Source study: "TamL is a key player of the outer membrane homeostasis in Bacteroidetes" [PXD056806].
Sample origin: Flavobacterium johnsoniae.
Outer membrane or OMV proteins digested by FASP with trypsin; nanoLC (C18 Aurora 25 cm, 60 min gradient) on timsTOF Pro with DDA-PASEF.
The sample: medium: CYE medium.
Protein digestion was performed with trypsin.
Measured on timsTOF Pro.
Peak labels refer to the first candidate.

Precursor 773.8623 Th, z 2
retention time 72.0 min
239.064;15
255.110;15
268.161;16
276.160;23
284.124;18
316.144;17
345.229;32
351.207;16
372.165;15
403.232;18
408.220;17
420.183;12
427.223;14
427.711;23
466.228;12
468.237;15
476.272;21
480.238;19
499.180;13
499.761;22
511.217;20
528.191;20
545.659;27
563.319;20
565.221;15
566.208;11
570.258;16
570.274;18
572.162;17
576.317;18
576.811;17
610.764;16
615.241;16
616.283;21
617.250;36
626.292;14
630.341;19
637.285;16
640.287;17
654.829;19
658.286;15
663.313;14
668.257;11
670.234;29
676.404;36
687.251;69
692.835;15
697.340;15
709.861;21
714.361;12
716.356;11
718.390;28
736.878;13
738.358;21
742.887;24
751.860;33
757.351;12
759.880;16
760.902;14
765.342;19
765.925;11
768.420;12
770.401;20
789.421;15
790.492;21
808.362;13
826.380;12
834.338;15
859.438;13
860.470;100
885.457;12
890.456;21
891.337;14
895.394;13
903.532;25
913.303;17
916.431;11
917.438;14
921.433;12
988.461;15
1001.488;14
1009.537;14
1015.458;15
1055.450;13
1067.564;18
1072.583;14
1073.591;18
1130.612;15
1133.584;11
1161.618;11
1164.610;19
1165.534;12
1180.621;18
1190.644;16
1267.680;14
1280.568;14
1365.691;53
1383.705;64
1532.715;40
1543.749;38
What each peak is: y3 = 345.229 | y4 = 476.272 | y6 = 718.390 | y7 = 789.421 | y8 = 860.470 | y10 = 1073.591 | y11 = 1130.612 | y12²⁺ = 630.341 | b7 = 687.251 | b7-NH3 = 670.234 | p-NH3²⁺ = 765.342
Sequences that fit:
- GDDEGNVAAQ[+0.9840]LMGIR (firm, 98%)
Molecular formula: C62H103N19O25S; Calculated monoisotopic mass: 1545.7093 Da; Precursor mass error: +0.5 ppm; Explained intensity: 18%; Bonds covered: 8 of 14; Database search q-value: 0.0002; Taxon: Flavobacterium johnsoniae; Observed mass: 1545.710 Da; Stretches of unproven order: G1-D3, N6-V7, Q10-L11, G13-R15